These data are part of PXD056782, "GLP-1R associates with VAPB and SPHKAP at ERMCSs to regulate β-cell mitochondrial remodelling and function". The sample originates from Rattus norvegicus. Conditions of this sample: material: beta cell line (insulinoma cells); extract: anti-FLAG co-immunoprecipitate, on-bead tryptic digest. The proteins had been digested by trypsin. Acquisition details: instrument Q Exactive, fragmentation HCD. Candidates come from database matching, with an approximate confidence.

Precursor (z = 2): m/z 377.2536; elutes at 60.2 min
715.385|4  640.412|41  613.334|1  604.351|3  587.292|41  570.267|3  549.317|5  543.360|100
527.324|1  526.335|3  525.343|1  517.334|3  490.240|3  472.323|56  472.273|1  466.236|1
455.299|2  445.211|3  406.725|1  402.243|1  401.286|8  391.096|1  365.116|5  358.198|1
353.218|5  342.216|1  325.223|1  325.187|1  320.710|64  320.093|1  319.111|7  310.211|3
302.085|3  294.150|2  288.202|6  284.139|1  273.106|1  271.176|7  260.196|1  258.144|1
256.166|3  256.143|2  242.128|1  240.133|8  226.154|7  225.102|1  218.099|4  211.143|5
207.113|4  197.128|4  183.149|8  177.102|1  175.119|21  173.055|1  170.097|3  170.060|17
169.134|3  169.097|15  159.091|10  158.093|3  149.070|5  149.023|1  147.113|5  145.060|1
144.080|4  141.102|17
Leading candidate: LPAAILR
Conf.: 75%
Next best: LPAALLR, probability 25%
Mass alone cannot separate the I and L versions.
Peak annotations for the leading candidate: PA-CO internal = 141.102, y1-NH3 = 158.093, PA internal = 169.097, y1 = 175.119, a2 = 183.149, b2 = 211.143, PAA internal = 240.133, AAI internal = 256.166, y2-NH3 = 271.176, y2 = 288.202, y6++ = 320.710, a4 = 325.223, b4 = 353.218, y3 = 401.286, y4-NH3 = 455.299, y4 = 472.323, y5-NH3 = 526.335, y5 = 543.360, y6 = 640.412